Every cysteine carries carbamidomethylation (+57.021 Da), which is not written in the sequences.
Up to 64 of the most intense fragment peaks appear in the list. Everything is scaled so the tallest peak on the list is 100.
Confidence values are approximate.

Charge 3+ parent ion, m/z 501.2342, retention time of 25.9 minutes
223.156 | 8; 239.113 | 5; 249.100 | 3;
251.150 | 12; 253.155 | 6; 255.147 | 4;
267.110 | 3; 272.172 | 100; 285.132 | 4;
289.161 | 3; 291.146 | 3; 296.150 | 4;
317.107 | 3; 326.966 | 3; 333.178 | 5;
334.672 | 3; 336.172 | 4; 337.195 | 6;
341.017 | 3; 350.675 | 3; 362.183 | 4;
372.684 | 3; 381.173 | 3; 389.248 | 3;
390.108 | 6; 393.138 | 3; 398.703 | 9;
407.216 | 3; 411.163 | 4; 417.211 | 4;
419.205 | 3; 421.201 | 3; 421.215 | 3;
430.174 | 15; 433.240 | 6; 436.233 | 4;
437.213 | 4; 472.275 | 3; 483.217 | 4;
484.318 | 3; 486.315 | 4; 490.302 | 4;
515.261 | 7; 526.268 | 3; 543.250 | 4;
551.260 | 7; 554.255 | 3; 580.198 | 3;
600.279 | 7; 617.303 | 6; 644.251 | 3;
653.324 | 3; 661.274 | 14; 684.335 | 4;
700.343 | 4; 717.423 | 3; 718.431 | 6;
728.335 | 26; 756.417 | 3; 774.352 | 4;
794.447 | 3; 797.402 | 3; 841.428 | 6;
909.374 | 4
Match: YEHLGQLCNDPR
Estimated confidence: 99%
PTMs: only the fixed ones
Molecular formula: C63H96N20O21S
Mass error: +1.9 ppm
Explained intensity: 59%
Fragment assignments:
| m/z | ion |
|---|---|
| 223.156 | internal-HL-CO |
| 239.113 | internal-EH-CO |
| 249.100 | internal-EH-H2O |
| 251.150 | internal-HL |
| 255.147 | y(2)-NH3 |
| 267.110 | internal-EH |
| 272.172 | y(2) |
| 390.108 | internal-CND |
| 421.215 | b(7)²⁺ |
| 430.174 | b(3) |
| 436.233 | internal-HLGQ |
| 437.213 | internal-EHLG |
| 515.261 | a(4) |
| 543.250 | b(4) |
| 600.279 | b(5) |
| 644.251 | y(5)-NH3 |
| 661.274 | y(5) |
| 700.343 | a(6) |
| 728.335 | b(6) |
| 774.352 | y(6) |
| 841.428 | b(7) |

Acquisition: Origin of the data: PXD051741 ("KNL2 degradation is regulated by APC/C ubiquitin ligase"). The sample under study is from Arabidopsis thaliana. The sample: extract: IgG bead affinity purification, in-gel tryptic digest. Proteolysis was carried out with trypsin. Source instrument: maXis.